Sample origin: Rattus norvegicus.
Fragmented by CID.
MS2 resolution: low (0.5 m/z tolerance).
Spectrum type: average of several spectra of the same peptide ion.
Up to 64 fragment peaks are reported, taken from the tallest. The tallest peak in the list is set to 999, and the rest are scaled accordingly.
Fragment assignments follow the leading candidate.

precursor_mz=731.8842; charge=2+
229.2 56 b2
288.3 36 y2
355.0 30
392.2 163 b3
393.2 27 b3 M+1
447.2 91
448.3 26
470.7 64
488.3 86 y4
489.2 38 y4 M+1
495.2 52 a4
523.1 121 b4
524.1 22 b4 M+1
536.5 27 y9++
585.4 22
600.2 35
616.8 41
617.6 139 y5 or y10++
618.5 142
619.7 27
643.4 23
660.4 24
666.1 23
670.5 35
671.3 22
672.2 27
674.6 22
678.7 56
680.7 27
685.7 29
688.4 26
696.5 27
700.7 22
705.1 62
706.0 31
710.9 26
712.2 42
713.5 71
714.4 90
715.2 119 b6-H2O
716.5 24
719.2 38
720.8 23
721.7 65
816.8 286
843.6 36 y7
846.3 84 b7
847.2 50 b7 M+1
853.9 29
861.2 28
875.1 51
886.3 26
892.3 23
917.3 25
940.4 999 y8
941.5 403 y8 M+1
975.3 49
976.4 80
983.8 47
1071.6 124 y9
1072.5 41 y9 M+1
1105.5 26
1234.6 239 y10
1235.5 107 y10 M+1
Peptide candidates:
- VEYMPLLEEALR | 0.99
Chemical formula: C66H107N15O20S
Monoisotopic mass: 1461.7538 Da
Matched intensity: 60%
Backbone bonds with an ion: 7 of 11
Protein: Acyl-CoA synthetase short-chain family member 3, mitochondrial (Acss3, A0A0G2K047)
Residues: 228-239
Species: Rattus norvegicus